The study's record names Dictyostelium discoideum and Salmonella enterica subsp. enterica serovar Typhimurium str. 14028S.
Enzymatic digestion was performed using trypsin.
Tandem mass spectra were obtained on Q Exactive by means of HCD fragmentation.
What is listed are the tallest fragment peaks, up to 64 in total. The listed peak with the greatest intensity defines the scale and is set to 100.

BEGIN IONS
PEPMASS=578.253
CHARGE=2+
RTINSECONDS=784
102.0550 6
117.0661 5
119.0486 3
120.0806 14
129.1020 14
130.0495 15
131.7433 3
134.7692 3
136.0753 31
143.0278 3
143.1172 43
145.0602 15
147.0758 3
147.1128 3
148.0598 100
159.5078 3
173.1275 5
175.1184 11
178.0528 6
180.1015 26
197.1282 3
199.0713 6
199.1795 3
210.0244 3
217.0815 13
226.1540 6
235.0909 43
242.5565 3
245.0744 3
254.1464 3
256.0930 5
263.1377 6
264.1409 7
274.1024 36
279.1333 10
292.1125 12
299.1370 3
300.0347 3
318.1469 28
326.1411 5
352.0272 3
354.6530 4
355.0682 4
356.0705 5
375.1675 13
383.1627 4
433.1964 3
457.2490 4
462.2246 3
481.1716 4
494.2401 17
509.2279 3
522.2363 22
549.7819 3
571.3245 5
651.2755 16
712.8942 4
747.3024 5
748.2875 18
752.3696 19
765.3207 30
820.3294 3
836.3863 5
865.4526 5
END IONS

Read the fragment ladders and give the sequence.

Precursor: m/z 578.253; charge: 2+; neutral mass: 1154.491 Da.

Beginning at water plus a proton (19.018), read the y ions from the C-terminus:
y1 148.0598: +129.0420 = E
y2 235.0909: +87.0311 = S
y3 292.1125: +57.0216 = G
Interval from the last y ion to the full peptide (MH+): 863.39 = a gap, left open

b ions read from the N-terminal end; the starting point is a proton (1.007):
b2 318.1469: +317.1396 = possibly M + W
b3 375.1675: +57.0206 = G
b4 522.2363: +147.0688 = F
b5 651.2755: +129.0392 = E
b(n) 765.3207: +114.0452 = a mass that would fit N, or G + G

b 765.3207 plus y 292.1125 differs from the neutral mass plus two protons by 99.07 = V

Together the steps give <317.1396>GFE<114.0452>VGSE, with each open stretch written as its mass.

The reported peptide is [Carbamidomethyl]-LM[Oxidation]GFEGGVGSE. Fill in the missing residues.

317.1396 Da is [Carbamidomethyl]-LM[Oxidation], whose residues add up to 317.141.
114.0452 Da is GG, whose residues add up to 114.043.
Peptide mass: 1154.491 Da (calculated).

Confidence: probable, 90%
Ions assigned: 148.0598 y1, 235.0909 y2, 292.1125 y3, 318.1469 b2, 375.1675 b3, 522.2363 b4, 651.2755 b5, 765.3207 b7, 130.0495 y1-H2O, 217.0815 y2-H2O, 274.1024 y3-H2O, 254.1464 b2-CH4SO, 747.3024 b7-H2O, 143.1172 a1, 494.2401 a4, 117.0661 internal GS-CO, 145.0602 internal GS, 481.1716 internal M[Oxidation]GFE, 102.0550 Imm-E, 120.0806 Imm-F